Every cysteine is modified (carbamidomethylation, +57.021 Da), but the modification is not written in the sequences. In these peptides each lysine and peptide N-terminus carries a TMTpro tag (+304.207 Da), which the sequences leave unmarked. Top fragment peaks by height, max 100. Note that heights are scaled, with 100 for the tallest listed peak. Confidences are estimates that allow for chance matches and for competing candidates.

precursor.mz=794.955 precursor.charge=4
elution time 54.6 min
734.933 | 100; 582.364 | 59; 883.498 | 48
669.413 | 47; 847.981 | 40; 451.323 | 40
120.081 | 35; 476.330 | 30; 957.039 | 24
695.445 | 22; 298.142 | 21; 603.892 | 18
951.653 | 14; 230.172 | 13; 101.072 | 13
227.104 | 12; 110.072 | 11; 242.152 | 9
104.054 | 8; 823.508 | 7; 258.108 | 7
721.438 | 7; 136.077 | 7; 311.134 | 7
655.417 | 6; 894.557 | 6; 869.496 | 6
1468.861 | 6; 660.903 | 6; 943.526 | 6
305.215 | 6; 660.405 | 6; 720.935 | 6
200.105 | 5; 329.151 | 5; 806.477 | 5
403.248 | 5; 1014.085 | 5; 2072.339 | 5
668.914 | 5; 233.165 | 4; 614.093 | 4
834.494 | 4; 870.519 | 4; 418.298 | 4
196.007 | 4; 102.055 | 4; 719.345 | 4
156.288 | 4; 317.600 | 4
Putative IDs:
1) TLKPGTMMPEAFLQEAQIMK: 0.99
Mods: only the fixed ones
Calculated mass: 3175.7629 Da
Source protein: Tyrosine-protein kinase Yes (Yes1, Q04736)
Organism: Mus musculus
Peak identities: {"y1": 451.32, "y2": 582.36, "y3": 695.45, "y4": 823.51, "b3": 951.65, "b3²⁺": 476.33, "b6²⁺": 603.89, "b7²⁺": 669.41, "b8": 1468.86, "b8²⁺": 734.93, "b10²⁺": 847.98, "b11²⁺": 883.50, "b12²⁺": 957.04, "y4-NH3": 806.48, "b7-H2O²⁺": 660.41, "b7-NH3²⁺": 660.90, "internal-AQ": 200.11, "internal-PE": 227.10, "internal-LQ": 242.15, "internal-QE": 258.11, "internal-PEA": 298.14, "imm(Q)": 101.07, "imm(E)": 102.06, "imm(M)": 104.05, "imm(F)": 120.08, "tag ion": 305.22}

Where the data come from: Source organism: Mus musculus. Sample conditions: material: medial prefrontal cortex. Enzymatic digestion was performed using trypsin. Acquired on Orbitrap Fusion Lumos.